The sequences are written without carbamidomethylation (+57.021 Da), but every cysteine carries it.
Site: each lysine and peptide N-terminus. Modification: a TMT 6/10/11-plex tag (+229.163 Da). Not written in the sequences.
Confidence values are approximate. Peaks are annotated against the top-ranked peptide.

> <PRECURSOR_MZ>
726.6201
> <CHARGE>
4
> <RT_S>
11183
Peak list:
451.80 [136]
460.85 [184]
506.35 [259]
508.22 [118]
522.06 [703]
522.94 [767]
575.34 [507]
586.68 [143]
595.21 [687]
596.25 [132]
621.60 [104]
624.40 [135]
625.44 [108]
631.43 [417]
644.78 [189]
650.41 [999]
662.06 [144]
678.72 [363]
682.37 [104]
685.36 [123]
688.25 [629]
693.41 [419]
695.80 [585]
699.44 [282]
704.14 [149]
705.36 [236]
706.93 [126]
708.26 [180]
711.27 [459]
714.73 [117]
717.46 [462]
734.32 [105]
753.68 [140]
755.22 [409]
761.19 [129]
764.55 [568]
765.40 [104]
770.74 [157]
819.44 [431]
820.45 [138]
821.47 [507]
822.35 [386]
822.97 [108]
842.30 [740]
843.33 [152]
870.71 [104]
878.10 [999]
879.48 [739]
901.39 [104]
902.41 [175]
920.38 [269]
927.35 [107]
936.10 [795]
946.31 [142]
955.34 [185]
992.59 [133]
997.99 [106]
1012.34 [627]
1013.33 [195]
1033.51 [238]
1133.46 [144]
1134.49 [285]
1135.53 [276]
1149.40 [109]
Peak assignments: 595.21 y4; 755.22 y5 +C; 842.30 y6 +S; 955.34 y7 +L; 1012.34 y8 +G; 1149.40 y9 +H; 688.25 y11++ +LI; 879.48 y14++ +NHM; 936.10 y15++ +L; 992.59 y16++ +L; 695.80 y17+++ +T; 506.35 b2 +YL; 819.44 b5 +PTD; 920.38 b6 +T; 1033.51 b7 +L; 699.44 b10++ +LNH; 821.47 b12++ +ML; 878.10 b13++ +I; 650.41 b15+++ +HG; 902.41 b6-H2O; 575.34 a3; 596.25 y4 isotope; 820.45 b5 isotope; 843.33 y6 isotope; 1013.33 y8 isotope
Candidate: YLPTDTLLNHMLIHGLSCPYCR 99%
Modifications: only the fixed ones; Calculated monoisotopic mass: 2902.4495 Da; Explained intensity: 55%; Bond coverage: 14 of 21; Protein match: Activity-dependent neuroprotector homeobox protein (ADNP, Q9H2P0); Protein positions: 497-518; Organism: Homo sapiens

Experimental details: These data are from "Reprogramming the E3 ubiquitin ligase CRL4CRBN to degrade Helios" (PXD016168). The sample comes from Homo sapiens. Sample details: run type: fraction series; strain: Jurkat; material: cells; health: T-cell acute lymphoblastic leukemia cell line; time: 4 hours; tmt channels: vehicle (DMSO) x3, ALV1 1 µM, ALV2 1 µM; fraction: 4. Enzyme: trypsin. The mass spectrometer used was Orbitrap Fusion Lumos, with CID as the fragmentation method. Fragment tolerance: 0.5 m/z.